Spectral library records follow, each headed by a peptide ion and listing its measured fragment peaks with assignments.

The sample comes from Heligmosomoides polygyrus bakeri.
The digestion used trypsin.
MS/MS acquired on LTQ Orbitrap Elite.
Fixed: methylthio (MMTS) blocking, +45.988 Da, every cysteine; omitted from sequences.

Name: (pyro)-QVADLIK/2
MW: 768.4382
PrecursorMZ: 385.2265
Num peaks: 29
110.071 28
120.077 37
130.086 40 y1-NH3
136.075 16
141.081 8
143.117 14
147.112 94 y1
156.082 19
160.042 6
175.111 11
190.018 9
199.160 10
201.126 12
209.080 12
215.139 8
227.139 10
229.118 21 int(DL)
242.187 11 y2-H2O
254.150 24 a3
260.197 75 y2
282.146 29 b3
301.152 20
342.197 11
373.281 51 y3
397.172 95 b4
437.719 13
470.295 12 y4-H2O
488.308 100 y4
737.371 16
Assignment confidence: firm

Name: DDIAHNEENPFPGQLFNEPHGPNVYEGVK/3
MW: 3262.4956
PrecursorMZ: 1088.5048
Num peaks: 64
110.071 6 imm. H
147.112 9 y1
283.140 12 int(PGQ)
303.203 13 y3
344.145 6 b3
396.224 4 int(PGQL)
415.194 4
432.246 5 y4
519.711 8 b9^2
524.248 7 a5
550.282 4 y10^2
552.242 17 b5
555.276 4
568.238 8 b10^2
589.802 7 y11-H2O^2
595.310 7 y5
598.807 38 y11^2
654.324 4 y12-H2O^2
663.328 4 y12^2
666.285 9 b6
720.350 7 y13^2
786.379 7
793.883 11 y14^2
795.314 8
839.380 7 b15^2
850.427 10 y15^2
905.472 7 y8
924.368 14 b8
942.965 4 y17^2
944.441 6
950.447 46
962.494 17 y9
974.125 23 y26^3
982.980 8 y18-NH3^2
991.492 75 y18^2
1006.141 4
1011.821 23 y27^3
1038.412 40 b9
1050.168 11 y28^3
1065.025 7 y19^2
1073.829 4
1076.827 11
1082.501 100 precursor-H2O^3
1099.553 5 y10
1113.552 42 y20^2
1151.510 7 b20^2
1170.571 12 y21^2
1180.025 4 b21^2
1196.606 26 y11
1235.095 8 y22^2
1254.536 4 a11
1265.508 4 b11-NH3
1282.533 33 b11
1299.619 9 y23^2
1335.109 4 b24^2
1356.637 21 y24^2
1416.642 4 b25^2
1425.163 7 y25^2
1439.689 7 y13
1481.153 5 b26^2
1509.665 5 b27^2
1559.198 5 b28^2
1586.762 5 y14
1981.969 5 y18
Assignment confidence: firm

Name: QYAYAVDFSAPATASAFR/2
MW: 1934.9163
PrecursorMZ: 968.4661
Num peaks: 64
101.070 3 a1
120.080 2 imm. F
136.075 27 imm. Y
171.138 5
175.118 4 y1
199.143 5
207.113 4 int(YA-CO)
235.107 12 int(YA)
247.108 9
264.134 28 a2
275.099 4 b2-NH3
286.139 2 int(AVD)
292.129 39 b2
306.145 8 int(AYA)
318.144 4
322.187 2 y2
334.165 2
345.151 14
346.139 9 b3-NH3
363.166 61 b3
389.181 3
393.225 2 y3
398.171 8 int(YAY)
405.213 4 int(AYAV)
434.203 6
449.204 5 int(YAVD)
462.239 2
469.208 8 int(YAYA)
481.207 13
486.236 2
498.236 6 a4
509.204 29 b4-NH3
520.240 4
526.229 13 b4
533.273 5
551.287 7
569.273 6 a5
580.241 29 b5-NH3
591.189 2
597.267 17 b5
652.339 5 y6
668.342 4 a6
696.335 7 b6
793.346 8 b7-H2O
811.365 9 b7
820.432 75 y8
891.470 31 y9
941.406 3 b8-NH3
950.445 4
959.460 58 precursor-H2O^2
978.500 52 y10
1027.452 2 b9-H2O
1043.452 4
1063.987 3
1098.498 3 b10-H2O
1125.568 47 y11
1133.600 2
1156.541 3
1222.586 3 y12-H2O
1240.595 100 y12
1339.663 57 y13
1410.701 48 y14
1573.766 24 y15
1644.802 13 y16
Assignment confidence: firm